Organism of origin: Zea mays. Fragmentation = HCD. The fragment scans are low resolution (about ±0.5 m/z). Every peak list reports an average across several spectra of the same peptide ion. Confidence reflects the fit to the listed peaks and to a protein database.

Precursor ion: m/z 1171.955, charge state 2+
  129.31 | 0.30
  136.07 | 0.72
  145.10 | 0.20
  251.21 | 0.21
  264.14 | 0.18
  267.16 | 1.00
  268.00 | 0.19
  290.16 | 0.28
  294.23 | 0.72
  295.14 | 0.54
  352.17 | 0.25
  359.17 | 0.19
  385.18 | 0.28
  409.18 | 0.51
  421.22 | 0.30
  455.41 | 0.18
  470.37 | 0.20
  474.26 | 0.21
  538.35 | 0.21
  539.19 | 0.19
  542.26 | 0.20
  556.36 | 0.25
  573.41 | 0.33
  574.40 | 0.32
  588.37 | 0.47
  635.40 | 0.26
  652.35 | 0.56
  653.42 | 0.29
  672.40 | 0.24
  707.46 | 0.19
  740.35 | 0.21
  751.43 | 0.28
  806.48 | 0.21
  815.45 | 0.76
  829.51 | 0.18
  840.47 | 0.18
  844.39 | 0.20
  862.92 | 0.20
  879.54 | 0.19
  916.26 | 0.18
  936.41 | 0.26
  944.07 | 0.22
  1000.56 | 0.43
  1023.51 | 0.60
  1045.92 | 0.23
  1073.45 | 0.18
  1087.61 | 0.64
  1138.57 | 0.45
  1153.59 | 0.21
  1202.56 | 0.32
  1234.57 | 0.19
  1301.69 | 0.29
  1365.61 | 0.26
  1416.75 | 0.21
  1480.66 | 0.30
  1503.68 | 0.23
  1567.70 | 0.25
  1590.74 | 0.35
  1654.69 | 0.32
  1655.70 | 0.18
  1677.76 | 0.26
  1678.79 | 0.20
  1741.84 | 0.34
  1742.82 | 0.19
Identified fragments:
mz,ion
294.23,y2
409.18,y3
538.35,y4
652.35,y5
815.45,y6
1000.56,y8
1087.61,y9
1202.56,y10
1365.61,y11
1480.66,y12
1567.70,y13
1654.69,y14
1741.84,y15
352.17,b3
635.40,y5-NH3
944.07,y16-H2O^2+
421.22,b4-H2O
672.40,b6-NH3
267.16,a2
136.07,imm. Y
653.42,y5 isotope
1655.70,y14 isotope
1742.82,y15 isotope
Possible sequences:
  FFGSYSSSDYDSGQYNEDM(ox)K (secure)
Formula: C101H135N23O40S
Calculated mass: 2341.8957 Da
Matched intensity: 47%
Bonds covered: 14 of 19
Order taken from the database: F1-G3, S4-Y5, G13-Q14, M19-K20